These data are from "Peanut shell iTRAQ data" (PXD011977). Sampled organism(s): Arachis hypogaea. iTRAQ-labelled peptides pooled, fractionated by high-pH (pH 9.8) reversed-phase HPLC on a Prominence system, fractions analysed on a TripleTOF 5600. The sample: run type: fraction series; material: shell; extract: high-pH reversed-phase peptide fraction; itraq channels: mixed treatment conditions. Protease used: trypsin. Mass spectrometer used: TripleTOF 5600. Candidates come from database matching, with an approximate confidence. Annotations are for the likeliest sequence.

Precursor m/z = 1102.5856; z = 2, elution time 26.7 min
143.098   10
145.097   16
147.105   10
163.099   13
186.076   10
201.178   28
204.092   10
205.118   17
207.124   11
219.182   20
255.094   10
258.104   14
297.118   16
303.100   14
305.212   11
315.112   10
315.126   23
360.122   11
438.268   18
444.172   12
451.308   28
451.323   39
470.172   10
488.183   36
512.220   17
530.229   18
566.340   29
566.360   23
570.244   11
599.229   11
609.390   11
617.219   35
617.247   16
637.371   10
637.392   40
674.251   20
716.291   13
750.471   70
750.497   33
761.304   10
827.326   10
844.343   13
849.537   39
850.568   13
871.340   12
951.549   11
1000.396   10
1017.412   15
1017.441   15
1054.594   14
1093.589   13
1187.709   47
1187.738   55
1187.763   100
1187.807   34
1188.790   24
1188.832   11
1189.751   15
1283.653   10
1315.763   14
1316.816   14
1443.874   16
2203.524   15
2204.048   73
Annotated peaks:
m/z 451.323: y1
m/z 566.340: y2
m/z 637.392: y3
m/z 750.471: y4
m/z 849.537: y5
m/z 1187.738: y8
m/z 1315.763: y9
m/z 1443.874: y10
m/z 303.100: b2
m/z 360.122: b3
m/z 488.183: b4
m/z 617.219: b5
m/z 674.251: b6
m/z 1017.412: b9
m/z 470.172: b4-H2O
m/z 871.340: b8-H2O
m/z 444.172: internal-EGQE
m/z 305.212: intact tag
First choice: (+42.01)-MEGQEGSQQPQLVLADK(+304.21), 99%
Mods: acetylation on the N-terminus and an iTRAQ 8-plex tag on K17; Elemental formula: C86[13C]7H154N25[15N]O33S; Share of listed intensity explained: 35%; Bond coverage: 13 of 16